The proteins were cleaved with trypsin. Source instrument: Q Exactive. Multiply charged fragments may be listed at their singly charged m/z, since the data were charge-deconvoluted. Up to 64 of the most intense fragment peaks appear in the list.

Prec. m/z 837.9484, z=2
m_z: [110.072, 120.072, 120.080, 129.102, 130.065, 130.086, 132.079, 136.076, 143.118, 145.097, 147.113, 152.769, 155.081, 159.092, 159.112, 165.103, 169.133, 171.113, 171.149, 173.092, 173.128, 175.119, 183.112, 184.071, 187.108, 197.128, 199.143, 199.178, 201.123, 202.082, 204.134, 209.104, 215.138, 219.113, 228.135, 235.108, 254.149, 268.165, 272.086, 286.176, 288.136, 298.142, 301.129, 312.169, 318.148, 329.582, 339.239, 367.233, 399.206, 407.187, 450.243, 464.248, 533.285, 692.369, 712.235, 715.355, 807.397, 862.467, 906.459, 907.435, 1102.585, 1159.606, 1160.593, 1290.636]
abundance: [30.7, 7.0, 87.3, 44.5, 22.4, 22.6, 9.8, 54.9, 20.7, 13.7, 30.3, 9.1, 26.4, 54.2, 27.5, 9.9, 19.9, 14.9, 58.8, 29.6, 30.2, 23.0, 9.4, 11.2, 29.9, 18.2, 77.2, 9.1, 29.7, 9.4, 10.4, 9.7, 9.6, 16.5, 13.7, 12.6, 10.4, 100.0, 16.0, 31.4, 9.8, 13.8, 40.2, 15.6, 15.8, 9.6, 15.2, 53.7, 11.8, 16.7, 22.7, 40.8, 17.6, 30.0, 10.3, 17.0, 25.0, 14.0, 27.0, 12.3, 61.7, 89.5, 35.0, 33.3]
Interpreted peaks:
y1 +R: 175.119
y3 +FQ: 450.243
y5 +IE: 692.369
y6 +D: 807.397
y7 +V: 906.459
y9 +PV: 1102.585
y10 +G: 1159.606
y11 +M: 1290.636
b2 +VV: 199.143
b3 +S: 286.176
b3-H2O: 268.165
b4-H2O: 367.233
a2: 171.149
GP internal: 155.081
VS-CO internal: 159.112
PV-CO internal: 169.133
VS internal: 187.108
PV internal: 197.128
GPV internal: 254.149
VMG internal: 288.136
SVM internal: 318.148
imm(F): 120.080
Sequence: VVSVMGPVVDIEFQR
Posterior probability: 0.99
Other candidates: -
Modified residues: none; Monoisotopic mass: 1673.8811 Da